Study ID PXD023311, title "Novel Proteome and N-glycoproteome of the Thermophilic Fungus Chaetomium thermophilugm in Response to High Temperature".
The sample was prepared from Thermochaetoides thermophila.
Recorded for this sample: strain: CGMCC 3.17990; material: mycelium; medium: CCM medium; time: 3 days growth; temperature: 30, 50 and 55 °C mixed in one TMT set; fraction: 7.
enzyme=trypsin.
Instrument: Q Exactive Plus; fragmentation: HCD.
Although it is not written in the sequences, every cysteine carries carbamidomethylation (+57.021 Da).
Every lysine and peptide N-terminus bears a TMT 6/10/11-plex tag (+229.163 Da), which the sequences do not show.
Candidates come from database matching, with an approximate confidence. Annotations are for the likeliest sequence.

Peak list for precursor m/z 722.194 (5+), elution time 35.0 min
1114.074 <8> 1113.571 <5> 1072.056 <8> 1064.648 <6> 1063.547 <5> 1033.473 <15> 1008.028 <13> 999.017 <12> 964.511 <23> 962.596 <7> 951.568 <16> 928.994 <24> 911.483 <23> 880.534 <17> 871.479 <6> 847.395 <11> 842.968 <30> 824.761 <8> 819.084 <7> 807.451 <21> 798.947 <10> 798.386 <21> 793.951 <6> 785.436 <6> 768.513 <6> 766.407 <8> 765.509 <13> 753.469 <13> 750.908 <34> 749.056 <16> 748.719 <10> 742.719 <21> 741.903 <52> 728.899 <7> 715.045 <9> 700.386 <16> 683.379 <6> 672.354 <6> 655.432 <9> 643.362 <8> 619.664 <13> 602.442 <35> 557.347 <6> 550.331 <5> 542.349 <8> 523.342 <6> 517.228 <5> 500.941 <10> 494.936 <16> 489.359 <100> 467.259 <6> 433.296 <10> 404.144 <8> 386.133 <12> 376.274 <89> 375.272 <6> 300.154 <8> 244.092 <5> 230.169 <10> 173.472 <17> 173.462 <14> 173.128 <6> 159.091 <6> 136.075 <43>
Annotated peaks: 376.274: y1+ | 489.359: y2+ | 602.442: y3+ | 765.509: y4+ | 880.534: y5+ | 951.568: y6+ | 1064.648: y7+ | 542.349: b3+ | 655.432: b4+ | 768.513: b5+ | 962.596: b7+ | 550.331: b8++ | 643.362: b10++ | 700.386: b11++ | 467.259: b11+++ | 750.908: b12++ | 500.941: b12+++ | 807.451: b13++ | 842.968: b14++ | 871.479: b15++ | 928.994: b16++ | 619.664: b16+++ | 964.511: b17++ | 1008.028: b18++ | 672.354: b18+++ | 1072.056: b19++ | 715.045: b19+++ | 748.719: b20+++ | 824.761: b22+++ | 741.903: b12-H2O++ | 999.017: b18-H2O++ | 1063.547: b19-NH3++ | 1113.571: b20-H2O++ | 1114.074: b20-NH3++ | 244.092: internal EN | 300.154: internal VEA | 136.075: immonium Y | 230.169: tag ion | 749.056: b20+++ isotope
Peptide call: QAILIGHHGENTIAGN[Deamidated]ASQTVEALADYLIK (near certain, 98%)
Modifications: deamidation on N16 | Formula: C154[13C]8H262N40[15N]2O50 | Order not shown by the fragments: Q1-I3, G6-H7, G9-E10, V21-E22